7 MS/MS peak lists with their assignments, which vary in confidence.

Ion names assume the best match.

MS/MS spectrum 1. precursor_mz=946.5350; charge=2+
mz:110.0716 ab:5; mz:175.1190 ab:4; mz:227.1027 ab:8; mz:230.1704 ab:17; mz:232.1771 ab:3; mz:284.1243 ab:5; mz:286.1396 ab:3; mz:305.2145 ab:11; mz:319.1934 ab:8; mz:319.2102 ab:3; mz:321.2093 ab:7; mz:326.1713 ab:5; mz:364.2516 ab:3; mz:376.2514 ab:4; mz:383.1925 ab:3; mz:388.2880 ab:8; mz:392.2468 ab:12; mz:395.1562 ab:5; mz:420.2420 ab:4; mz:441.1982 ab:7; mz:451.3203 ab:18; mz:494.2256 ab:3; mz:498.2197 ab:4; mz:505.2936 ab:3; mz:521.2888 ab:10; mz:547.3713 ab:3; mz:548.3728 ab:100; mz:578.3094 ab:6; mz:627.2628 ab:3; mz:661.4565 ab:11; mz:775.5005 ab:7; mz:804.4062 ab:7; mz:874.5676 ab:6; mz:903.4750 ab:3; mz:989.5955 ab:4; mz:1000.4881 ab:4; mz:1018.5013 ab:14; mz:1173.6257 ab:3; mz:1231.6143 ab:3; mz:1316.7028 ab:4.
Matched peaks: nothing assigned
Candidates, best first: no peptide assigned

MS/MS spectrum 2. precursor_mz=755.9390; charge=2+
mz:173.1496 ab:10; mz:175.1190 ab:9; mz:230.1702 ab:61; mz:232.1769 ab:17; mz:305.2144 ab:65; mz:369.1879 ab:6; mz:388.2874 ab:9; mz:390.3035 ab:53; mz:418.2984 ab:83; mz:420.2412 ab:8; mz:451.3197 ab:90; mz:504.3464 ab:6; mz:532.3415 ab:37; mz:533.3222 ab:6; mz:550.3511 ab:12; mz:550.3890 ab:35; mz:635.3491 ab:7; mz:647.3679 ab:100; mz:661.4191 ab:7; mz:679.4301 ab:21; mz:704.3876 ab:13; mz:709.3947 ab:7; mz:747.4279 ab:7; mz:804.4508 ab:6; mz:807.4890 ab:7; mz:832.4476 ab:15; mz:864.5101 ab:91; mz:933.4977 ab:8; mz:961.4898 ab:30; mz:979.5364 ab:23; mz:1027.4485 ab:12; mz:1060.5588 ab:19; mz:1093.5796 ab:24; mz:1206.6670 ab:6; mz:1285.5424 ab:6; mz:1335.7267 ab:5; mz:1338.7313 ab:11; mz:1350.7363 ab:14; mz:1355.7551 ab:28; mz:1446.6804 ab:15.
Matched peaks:
451.32 → y1 +K[+304.2071]
550.39 → y2 +V
679.43 → y3 +E
807.49 → y4 +Q
864.51 → y5 +G
979.54 → y6 +N[+0.9840]
1093.58 → y7 +N
418.30 → b1 +[+304.2071]-I
532.34 → b2 +N
647.37 → b3 +N[+0.9840]
704.39 → b4 +G
832.45 → b5 +Q
961.49 → b6 +E
1060.56 → b7 +V
661.42 → y3-H2O
390.30 → a1
504.35 → a2
804.45 → a5
933.50 → a6
747.43 → parent-NH3 2+
305.21 → intact tag
Candidates, best first: {"[+304.2071]-INN[+0.9840]GQEVK[+304.2071]": "confident"}
Modified residues: a TMTpro tag on the N-terminus, deamidation on N3 and a TMTpro tag on K8; Bonds covered: 7 of 7; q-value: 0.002

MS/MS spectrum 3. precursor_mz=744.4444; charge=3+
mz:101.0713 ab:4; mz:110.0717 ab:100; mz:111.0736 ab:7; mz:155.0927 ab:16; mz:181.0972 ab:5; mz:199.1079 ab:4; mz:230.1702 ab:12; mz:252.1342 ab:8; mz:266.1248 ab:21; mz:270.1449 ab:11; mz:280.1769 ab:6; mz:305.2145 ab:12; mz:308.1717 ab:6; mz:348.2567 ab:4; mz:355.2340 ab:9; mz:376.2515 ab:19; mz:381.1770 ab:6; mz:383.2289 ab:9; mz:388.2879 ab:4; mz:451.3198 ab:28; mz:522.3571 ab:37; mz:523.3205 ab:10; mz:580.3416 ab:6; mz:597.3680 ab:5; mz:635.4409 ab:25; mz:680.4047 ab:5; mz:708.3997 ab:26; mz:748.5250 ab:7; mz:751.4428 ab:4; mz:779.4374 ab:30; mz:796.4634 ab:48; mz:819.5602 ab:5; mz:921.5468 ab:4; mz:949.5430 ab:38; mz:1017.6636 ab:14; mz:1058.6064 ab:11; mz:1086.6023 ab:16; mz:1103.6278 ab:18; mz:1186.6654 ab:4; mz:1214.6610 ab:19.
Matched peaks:
451.32 → y1 +K[+304.2071]
522.36 → y2 +A
635.44 → y3 +I
748.53 → y4 +I
819.56 → y5 +A
1017.66 → y7 +PT
376.25 → b1 +[+304.2071]-A
523.32 → b2 +F
580.34 → b3 +G
708.40 → b4 +Q
779.44 → b5 +A
949.54 → b6 +K[+42.0106]
1086.60 → b7 +H
1214.66 → b8 +Q
348.26 → a1
680.40 → a4
751.44 → a5
921.55 → a6
1058.61 → a7
1186.67 → a8
181.10 → PT-H2O internal
199.11 → PT internal
252.13 → PTA-H2O internal
266.12 → HQ internal
270.14 → PTA internal
280.18 → K[+42.0106]H-CO internal
308.17 → K[+42.0106]H internal
383.23 → PTAI internal
101.07 → Q immonium
110.07 → H immonium
305.21 → intact tag
111.07 → H immonium iso1
Candidates, best first: {"[+304.2071]-AFGQAK[+42.0106]HQPTAIIAK[+304.2071]": "probable"}
Modified residues: a TMTpro tag on the N-terminus, acetylation on K6 and a TMTpro tag on K15; Bonds covered: 13 of 14

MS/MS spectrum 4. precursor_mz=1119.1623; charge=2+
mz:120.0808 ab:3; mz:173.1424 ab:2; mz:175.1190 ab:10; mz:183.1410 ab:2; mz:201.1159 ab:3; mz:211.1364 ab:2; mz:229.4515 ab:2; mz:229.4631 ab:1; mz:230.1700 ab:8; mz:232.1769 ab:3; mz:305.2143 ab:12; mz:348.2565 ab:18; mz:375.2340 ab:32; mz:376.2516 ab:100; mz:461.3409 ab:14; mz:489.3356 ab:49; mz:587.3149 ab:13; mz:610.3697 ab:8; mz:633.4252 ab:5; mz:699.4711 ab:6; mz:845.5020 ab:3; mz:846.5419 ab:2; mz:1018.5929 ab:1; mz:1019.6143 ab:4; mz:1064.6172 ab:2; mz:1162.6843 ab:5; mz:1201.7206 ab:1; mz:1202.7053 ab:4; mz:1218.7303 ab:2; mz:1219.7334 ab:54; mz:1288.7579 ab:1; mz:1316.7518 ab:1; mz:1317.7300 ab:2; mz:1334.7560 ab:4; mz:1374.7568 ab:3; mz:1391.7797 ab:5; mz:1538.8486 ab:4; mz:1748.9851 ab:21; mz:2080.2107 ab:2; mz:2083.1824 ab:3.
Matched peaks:
175.12 → y1 +R
375.23 → y3 +SL
587.31 → y5 +PD
1019.61 → y6 +K[+304.2071]
1219.73 → y8 +SL
610.37 → y8 2+
1334.76 → y9 +N[+0.9840]
1391.78 → y10 +G
1538.85 → y11 +F
1748.99 → y13 +PL
376.25 → b1 +[+304.2071]-A
489.34 → b2 +I
699.47 → b4 +PL
846.54 → b5 +F
1018.59 → b7 +GN[+0.9840]
1201.72 → y8-H2O
1202.71 → y8-NH3
1316.75 → y9-H2O
1317.73 → y9-NH3
1374.76 → y10-NH3
348.26 → a1
461.34 → a2
633.43 → SLK[+304.2071] internal
120.08 → F immonium
305.21 → intact tag
Candidates, best first: {"[+304.2071]-AIPLFGN[+0.9840]SLK[+304.2071]PDSLR": "confident"}
Modified residues: a TMTpro tag on the N-terminus, deamidation on N7 and a TMTpro tag on K10; Bonds covered: 10 of 14; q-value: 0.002

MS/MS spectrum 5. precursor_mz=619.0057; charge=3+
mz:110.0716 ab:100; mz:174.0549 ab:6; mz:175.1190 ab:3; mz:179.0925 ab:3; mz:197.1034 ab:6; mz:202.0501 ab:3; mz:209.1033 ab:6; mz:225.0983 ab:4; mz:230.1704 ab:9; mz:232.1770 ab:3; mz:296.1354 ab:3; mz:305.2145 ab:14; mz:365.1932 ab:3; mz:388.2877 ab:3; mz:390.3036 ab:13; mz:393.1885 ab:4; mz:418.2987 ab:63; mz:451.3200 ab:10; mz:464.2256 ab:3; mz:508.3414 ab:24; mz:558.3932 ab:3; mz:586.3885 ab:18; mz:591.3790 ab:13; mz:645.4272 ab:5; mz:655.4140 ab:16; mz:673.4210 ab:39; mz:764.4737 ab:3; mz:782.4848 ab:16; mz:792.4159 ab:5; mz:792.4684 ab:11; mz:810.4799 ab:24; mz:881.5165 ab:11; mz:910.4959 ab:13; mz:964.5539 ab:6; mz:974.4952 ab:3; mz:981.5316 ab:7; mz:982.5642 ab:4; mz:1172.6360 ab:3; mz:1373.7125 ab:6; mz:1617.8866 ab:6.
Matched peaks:
451.32 → y1 +K[+304.2071]
508.34 → y2 +G
974.50 → y5 +TW[+31.9898]M[+15.9949]
418.30 → b1 +[+304.2071]-L
586.39 → b3 +PA
673.42 → b4 +S
810.48 → b5 +H
881.52 → b6 +A
982.56 → b7 +T
591.38 → y3-CH4SO
910.50 → y5-CH4SO
981.53 → y6-CH4SO
1373.71 → y10-CH4SO
655.41 → b4-H2O
792.47 → b5-H2O
964.55 → b7-H2O
390.30 → a1
558.39 → a3
645.43 → a4
782.48 → a5
197.10 → SH-CO internal
209.10 → HA internal
225.10 → SH internal
296.14 → ASH internal
393.19 → PASH internal
464.23 → PASHA internal
110.07 → H immonium
305.21 → intact tag
Candidates, best first: {"[+304.2071]-LPASHATW[+31.9898]M[+15.9949]GK[+304.2071]": "probable"}
Modified residues: a TMTpro tag on the N-terminus, dioxidation on W8, oxidation on M9 and a TMTpro tag on K11; Bonds covered: 8 of 10; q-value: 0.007

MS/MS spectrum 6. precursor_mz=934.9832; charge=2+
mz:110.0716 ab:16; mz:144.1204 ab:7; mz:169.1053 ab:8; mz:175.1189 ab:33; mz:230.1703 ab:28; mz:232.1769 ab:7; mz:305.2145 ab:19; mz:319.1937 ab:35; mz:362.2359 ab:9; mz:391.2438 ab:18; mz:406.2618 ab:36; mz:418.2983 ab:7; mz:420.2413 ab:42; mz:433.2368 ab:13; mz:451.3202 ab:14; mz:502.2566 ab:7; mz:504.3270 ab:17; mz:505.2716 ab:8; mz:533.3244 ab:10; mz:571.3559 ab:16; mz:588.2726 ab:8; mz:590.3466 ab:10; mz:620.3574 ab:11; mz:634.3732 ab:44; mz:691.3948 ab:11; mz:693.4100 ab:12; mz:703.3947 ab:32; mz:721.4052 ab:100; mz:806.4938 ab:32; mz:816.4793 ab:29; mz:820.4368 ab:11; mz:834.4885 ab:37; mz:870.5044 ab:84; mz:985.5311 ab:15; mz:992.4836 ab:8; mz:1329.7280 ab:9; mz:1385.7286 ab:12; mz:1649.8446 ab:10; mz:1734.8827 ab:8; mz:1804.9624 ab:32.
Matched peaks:
175.12 → y1 +R
420.24 → b1 +[+304.2071]-D
533.32 → b2 +L
620.36 → b3 +S
691.39 → b4 +A
820.44 → b5 +E
992.48 → b7 +N[+0.9840]G
571.36 → y5-CH4SO
870.50 → y8-CH4SO
985.53 → y9-CH4SO
1385.73 → y13-CH4SO
305.21 → intact tag
Candidates, best first: {"[+304.2071]-DLSAEN[+0.9840]GLESLM[+15.9949]LR": "likely"}

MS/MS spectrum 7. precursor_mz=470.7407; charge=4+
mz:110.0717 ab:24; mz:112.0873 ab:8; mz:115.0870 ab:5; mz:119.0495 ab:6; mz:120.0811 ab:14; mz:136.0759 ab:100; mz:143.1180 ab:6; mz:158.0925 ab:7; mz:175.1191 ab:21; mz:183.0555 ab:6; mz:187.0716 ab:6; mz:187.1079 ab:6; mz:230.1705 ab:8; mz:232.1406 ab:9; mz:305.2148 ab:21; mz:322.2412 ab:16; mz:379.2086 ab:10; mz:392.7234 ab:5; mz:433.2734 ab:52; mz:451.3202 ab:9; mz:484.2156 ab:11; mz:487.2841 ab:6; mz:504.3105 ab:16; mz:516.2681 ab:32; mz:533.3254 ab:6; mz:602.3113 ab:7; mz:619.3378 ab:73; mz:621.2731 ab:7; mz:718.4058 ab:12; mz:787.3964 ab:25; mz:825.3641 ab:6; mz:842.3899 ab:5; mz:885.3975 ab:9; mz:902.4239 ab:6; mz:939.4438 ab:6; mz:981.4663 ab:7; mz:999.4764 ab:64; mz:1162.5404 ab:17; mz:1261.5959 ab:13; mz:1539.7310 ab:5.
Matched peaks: nothing assigned
Candidates, best first: no peptide assigned

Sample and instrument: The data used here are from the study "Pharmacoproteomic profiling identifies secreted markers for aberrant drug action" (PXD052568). The specimen is from Homo sapiens. Secretome or cell samples prepared by SP3 with trypsin/LysC digestion, TMT or TMTpro labelling, and high-pH reversed-phase fractionation. Nano-LC C18 (50 cm) separation, data-dependent HCD on Q Exactive or Orbitrap Fusion Lumos. Enzyme: trypsin.